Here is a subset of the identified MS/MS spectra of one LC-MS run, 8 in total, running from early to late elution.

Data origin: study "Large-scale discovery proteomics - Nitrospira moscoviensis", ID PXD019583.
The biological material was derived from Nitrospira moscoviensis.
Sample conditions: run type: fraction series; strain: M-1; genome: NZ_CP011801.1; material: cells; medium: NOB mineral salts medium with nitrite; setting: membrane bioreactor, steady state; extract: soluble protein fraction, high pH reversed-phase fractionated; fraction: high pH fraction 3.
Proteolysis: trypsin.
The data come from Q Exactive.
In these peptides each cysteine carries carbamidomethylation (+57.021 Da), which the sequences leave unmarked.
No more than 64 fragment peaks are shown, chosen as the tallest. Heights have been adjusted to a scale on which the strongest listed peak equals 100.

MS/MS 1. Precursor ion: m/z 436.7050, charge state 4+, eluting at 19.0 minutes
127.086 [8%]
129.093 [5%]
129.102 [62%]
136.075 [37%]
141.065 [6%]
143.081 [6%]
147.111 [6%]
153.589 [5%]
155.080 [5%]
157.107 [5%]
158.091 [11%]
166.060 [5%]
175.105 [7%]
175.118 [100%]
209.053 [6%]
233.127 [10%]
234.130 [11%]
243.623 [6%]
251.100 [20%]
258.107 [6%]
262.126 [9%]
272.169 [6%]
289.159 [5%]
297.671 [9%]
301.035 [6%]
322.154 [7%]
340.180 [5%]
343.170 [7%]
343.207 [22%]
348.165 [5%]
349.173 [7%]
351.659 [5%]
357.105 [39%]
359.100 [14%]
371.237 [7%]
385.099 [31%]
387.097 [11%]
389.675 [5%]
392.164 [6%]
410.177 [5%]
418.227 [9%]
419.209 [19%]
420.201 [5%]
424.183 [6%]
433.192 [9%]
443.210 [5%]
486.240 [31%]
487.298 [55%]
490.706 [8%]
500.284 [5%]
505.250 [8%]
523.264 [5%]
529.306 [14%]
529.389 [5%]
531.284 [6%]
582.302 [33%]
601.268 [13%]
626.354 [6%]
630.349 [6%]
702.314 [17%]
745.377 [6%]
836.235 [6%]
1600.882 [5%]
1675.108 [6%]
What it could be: {"LNHGTVAADYTDHSSR": "strong, 90%"}
From protein: NADH-quinone oxidoreductase, membrane subunit M (nuoM, A0A0K2G6M5)
What each peak is:
- y1 +R, 175.118
- y4 +HSS, 486.240
- y4++, 243.623
- y5 +D, 601.268
- y6 +T, 702.314
- y6++, 351.659
- y7++ +Y, 433.192
- y8++ +D, 490.706
- b5, 523.264
- y1-H2O, 157.107
- y1-NH3, 158.091
- y7-H2O++, 424.183
- b3-NH3, 348.165
- b5-H2O, 505.250
- int(AAD), 258.107
- int(NHGT), 410.177
- imm(Y), 136.075

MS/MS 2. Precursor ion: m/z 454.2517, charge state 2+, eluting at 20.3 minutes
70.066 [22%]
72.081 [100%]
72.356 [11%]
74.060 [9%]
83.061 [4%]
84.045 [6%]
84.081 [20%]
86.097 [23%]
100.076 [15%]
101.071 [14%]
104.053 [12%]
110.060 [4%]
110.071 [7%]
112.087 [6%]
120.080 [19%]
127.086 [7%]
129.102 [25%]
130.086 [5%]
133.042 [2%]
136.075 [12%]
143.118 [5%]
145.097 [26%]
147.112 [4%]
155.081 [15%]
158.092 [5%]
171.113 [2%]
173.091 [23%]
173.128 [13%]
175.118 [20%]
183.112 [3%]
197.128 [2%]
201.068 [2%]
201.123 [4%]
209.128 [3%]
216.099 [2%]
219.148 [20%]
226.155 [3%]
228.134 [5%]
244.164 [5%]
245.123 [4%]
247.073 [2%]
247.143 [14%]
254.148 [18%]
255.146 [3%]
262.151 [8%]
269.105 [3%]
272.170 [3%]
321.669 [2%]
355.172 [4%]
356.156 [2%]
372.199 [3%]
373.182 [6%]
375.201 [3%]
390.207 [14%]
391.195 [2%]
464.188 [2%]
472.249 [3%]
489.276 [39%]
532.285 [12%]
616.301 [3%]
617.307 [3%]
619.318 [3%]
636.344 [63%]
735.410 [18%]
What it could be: {"ATVFVQSR": "very strong, 99%"}
From protein: Tryptophan--tRNA ligase (trpS, A0A0K2GHJ2)
What each peak is:
- y1 +R, 175.118
- y2 +S, 262.151
- y3 +Q, 390.207
- y4 +V, 489.276
- y5 +F, 636.344
- y6 +V, 735.410
- b2 +AT, 173.091
- y1-NH3, 158.092
- y2-NH3, 245.123
- y3-H2O, 372.199
- y3-NH3, 373.182
- y4-NH3, 472.249
- y5-NH3, 619.318
- b2-H2O, 155.081
- b3-H2O, 254.148
- a2, 145.097
- a3, 244.164
- int(TV-CO), 173.128
- int(TV-H2O), 183.112
- int(TV), 201.123
- int(QS), 216.099
- int(VF-CO), 219.148
- int(VQ), 228.134
- int(VF), 247.143
- int(FVQ), 375.201
- imm(V), 72.081
- imm(T), 74.060
- imm(Q-NH3), 84.045
- imm(Q), 101.071
- imm(R-NH3), 112.087
- imm(F), 120.080

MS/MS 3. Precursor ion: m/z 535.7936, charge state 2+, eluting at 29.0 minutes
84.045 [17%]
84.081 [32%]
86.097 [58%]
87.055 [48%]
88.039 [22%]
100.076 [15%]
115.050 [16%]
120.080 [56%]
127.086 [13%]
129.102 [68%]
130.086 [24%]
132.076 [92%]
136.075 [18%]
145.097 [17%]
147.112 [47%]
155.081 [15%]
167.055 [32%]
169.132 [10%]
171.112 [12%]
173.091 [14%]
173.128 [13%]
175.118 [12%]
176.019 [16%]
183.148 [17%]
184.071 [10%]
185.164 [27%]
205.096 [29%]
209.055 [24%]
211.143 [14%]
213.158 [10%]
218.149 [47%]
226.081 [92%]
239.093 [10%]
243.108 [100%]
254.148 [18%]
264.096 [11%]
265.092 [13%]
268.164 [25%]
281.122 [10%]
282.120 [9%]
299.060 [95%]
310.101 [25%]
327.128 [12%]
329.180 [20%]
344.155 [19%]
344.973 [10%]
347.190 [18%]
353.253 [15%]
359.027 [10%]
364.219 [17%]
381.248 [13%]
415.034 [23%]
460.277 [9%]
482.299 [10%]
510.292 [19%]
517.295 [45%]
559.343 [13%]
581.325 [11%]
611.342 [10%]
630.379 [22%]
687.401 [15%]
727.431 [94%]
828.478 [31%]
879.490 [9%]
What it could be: {"NQTPLGLEAK": "very strong, 99%"}
From protein: Adenylate kinase (adk, A0A0K2G9N7)
What each peak is:
- y1 +K, 147.112
- y2 +A, 218.149
- y3 +E, 347.190
- y4 +L, 460.277
- y5 +G, 517.295
- y6 +L, 630.379
- y7 +P, 727.431
- y7++, 364.219
- y8 +T, 828.478
- b2 +NQ, 243.108
- b3 +T, 344.155
- y1-H2O, 129.102
- y1-NH3, 130.086
- y3-H2O, 329.180
- b2-NH3, 226.081
- b3-NH3, 327.128
- a1, 87.055
- int(LG), 171.112
- int(PL-CO), 183.148
- int(PL), 211.143
- int(PLG), 268.164
- int(PLGL), 381.248
- int(PLGLE), 510.292
- int(PLGLEA), 581.325
- imm(E-H2O), 84.045
- imm(K-NH3), 84.081
- imm(L/I), 86.097

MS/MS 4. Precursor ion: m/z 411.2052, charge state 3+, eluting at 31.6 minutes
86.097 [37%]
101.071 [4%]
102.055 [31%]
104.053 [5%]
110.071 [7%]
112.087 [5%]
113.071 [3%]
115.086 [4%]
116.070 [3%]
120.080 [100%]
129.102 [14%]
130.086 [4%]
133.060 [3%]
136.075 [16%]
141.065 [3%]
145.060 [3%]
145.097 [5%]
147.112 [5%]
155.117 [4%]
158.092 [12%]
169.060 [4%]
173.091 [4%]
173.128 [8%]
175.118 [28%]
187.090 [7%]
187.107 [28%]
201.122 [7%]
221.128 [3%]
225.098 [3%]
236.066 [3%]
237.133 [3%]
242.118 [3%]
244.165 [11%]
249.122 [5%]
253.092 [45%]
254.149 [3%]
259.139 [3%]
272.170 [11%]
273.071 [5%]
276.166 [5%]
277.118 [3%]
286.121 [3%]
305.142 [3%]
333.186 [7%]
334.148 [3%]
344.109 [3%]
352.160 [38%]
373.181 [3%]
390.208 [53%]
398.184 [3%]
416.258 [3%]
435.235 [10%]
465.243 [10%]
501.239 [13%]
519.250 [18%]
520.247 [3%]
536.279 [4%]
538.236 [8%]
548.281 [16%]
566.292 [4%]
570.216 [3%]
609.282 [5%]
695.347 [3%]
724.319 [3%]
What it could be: {"DHVLTFEGGTR": "very strong, 99%"}
From protein: OsmC family protein (NITMOv2_0455, A0A0K2G7D7)
What each peak is:
- y1 +R, 175.118
- y2 +T, 276.166
- y3 +G, 333.186
- y4 +G, 390.208
- y5 +E, 519.250
- b2 +DH, 253.092
- b3 +V, 352.160
- b4 +L, 465.243
- b5 +T, 566.292
- y1-NH3, 158.092
- y2-NH3, 259.139
- y4-NH3, 373.181
- y5-H2O, 501.239
- b3-H2O, 334.148
- b5-H2O, 548.281
- b6-H2O, 695.347
- b10-H2O++, 520.247
- a2, 225.098
- int(TF-CO), 221.128
- int(HV), 237.133
- int(TF), 249.122
- int(FE), 277.118
- imm(L/I), 86.097
- imm(E), 102.055
- imm(H), 110.071
- imm(R-NH3), 112.087
- imm(F), 120.080

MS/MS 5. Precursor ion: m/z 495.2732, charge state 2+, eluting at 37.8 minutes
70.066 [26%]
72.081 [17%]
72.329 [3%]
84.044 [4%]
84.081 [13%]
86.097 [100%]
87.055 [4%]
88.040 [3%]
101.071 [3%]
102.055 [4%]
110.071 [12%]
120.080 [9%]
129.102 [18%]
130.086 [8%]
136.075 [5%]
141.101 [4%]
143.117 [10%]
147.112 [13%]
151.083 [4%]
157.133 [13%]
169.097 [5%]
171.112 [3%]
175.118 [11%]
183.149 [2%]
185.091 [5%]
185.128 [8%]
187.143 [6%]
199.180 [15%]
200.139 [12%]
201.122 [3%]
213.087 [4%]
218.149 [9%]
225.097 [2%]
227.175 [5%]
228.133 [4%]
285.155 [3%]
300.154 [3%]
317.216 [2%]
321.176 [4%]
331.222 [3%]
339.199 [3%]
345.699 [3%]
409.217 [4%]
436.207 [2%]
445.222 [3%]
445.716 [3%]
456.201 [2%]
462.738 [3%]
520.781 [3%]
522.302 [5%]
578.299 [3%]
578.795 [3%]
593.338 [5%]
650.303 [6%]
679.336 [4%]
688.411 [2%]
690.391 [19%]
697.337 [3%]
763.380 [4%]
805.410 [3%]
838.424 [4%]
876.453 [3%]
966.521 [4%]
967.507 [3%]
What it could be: {"LADPALYAR": "very strong, 99%"}
From protein: Putative ABC transporter, periplasmic substrate-binding protein, MCE domain-containing (NITMOv2_1751, A0A0K2GB24)
What each peak is:
- y1 +R, 175.118
- y3 +YA, 409.217
- y4 +L, 522.302
- y5 +A, 593.338
- y6 +P, 690.391
- y6++, 345.699
- y7 +D, 805.410
- y8 +A, 876.453
- b2 +LA, 185.128
- b3 +D, 300.154
- a2, 157.133
- int(PA-CO), 141.101
- int(PA), 169.097
- int(DP-CO), 185.091
- int(DP), 213.087
- imm(P), 70.066
- imm(L/I), 86.097
- imm(D), 88.040
- imm(Y), 136.075

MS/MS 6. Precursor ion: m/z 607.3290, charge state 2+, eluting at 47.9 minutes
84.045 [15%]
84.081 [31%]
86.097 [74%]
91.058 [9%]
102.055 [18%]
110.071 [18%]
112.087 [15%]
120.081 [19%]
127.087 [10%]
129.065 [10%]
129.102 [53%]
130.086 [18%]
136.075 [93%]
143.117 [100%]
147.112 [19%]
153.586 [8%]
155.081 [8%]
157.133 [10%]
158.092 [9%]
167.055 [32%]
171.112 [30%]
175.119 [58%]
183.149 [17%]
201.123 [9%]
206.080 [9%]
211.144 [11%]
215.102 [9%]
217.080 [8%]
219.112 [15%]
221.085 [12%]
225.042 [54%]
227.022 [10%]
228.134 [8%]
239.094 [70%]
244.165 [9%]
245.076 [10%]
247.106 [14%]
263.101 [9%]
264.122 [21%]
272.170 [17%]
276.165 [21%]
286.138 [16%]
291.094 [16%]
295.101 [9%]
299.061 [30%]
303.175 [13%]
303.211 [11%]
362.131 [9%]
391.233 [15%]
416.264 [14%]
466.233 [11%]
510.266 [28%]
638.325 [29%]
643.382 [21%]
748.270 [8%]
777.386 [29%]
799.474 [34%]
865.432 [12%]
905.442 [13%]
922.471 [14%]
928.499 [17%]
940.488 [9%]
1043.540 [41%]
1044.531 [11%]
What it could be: {"AVDEGVNLLQR": "very strong, 99%"}
From protein: LA2681-like HEPN domain-containing protein (NITMOv2_1941, A0A0K2GBN3)
What each peak is:
- y1 +R, 175.119
- y2 +Q, 303.175
- y3 +L, 416.264
- y5 +NL, 643.382
- y7 +GV, 799.474
- y9 +DE, 1043.540
- b2 +AV, 171.112
- b3 +D, 286.138
- y1-NH3, 158.092
- a2, 143.117
- imm(E-H2O), 84.045
- imm(L/I), 86.097
- imm(E), 102.055
- imm(R-NH3), 112.087

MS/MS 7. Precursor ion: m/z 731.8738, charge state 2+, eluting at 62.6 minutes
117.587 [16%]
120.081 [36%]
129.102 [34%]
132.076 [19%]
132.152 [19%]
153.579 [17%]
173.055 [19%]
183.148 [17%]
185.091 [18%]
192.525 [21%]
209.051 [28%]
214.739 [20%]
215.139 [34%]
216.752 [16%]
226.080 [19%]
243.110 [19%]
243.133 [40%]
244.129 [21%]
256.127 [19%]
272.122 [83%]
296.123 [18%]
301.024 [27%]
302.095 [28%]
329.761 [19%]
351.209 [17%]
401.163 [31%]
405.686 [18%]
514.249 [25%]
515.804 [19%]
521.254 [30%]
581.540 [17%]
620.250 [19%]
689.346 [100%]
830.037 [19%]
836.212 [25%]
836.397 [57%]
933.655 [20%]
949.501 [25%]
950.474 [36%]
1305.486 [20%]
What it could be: {"GDVIEIFPASSEAK": "strong, 90%"}
From protein: UvrABC system protein B (uvrB, A0A0K2GG86)
What each peak is:
- y5, 521.254
- y7 +PA, 689.346
- y9 +IF, 949.501
- b2 +GD, 173.055
- b3 +V, 272.122
- b5 +IE, 514.249
- y1-H2O, 129.102
- a3, 244.129
- int(PAS), 256.127
- imm(F), 120.081

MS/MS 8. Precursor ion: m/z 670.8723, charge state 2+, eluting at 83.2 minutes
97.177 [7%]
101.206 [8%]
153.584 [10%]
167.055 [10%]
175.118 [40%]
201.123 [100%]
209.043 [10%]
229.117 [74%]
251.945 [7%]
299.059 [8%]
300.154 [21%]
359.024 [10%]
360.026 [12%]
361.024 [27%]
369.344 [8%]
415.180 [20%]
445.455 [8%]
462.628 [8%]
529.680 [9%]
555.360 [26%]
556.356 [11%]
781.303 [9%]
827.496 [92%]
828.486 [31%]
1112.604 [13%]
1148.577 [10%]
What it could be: {"DIADVPITLIDR": "strong, 90%"}
From protein: inorganic diphosphatase (ppa, A0A0K2GBL8)
What each peak is:
- y1 +R, 175.118
- y7, 827.496
- b2 +DI, 229.117
- b3 +A, 300.154
- b4 +D, 415.180
- a2, 201.123